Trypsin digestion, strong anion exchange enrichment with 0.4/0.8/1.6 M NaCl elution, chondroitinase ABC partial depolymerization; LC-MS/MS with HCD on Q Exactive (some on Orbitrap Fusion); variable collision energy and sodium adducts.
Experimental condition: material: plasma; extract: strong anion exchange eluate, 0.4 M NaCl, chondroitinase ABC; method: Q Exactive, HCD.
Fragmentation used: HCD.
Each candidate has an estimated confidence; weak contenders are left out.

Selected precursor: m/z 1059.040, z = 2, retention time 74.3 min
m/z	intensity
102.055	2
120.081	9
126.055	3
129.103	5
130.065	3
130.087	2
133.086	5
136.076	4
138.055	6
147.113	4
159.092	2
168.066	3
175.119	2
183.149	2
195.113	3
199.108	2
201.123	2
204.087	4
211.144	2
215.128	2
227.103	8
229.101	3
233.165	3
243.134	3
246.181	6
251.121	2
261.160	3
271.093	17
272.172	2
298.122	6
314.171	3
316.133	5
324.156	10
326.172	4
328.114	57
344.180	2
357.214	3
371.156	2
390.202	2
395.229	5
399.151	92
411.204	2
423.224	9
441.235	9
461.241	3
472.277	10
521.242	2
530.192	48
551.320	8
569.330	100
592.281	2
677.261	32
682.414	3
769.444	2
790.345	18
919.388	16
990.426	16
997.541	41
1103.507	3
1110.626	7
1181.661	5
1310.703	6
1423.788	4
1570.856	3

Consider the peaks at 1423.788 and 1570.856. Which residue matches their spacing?
Observed 147.068, residue mass 147.068, matched to phenylalanine (F).

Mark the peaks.
y1 +K 147.113; y2 +V 246.181; y4 +PE 472.277; y5 +P 569.330; y6 +I 682.414; y7 +S 769.444; y9 +PM 997.541; y10 +I 1110.626; y11 +A 1181.661; y12 +E 1310.703; y13 +L 1423.788; y14 +F 1570.856; y1-18 129.103; y1-17 130.087; y3-18 357.214; y5-18 551.320; a1 102.055; int(PMS-18) 298.122; int(LEA) 314.171; int(PMS) 316.133; int(PPE) 324.156; int(PEV) 326.172; int(FLE) 390.202; int(SIPP) 395.229; int(PPEV) 423.224; int(FLEA) 461.241; Imm-F 120.081

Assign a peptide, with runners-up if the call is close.
  EAAGAM[Oxidation]FLEAIPMSIPPEVK [98%]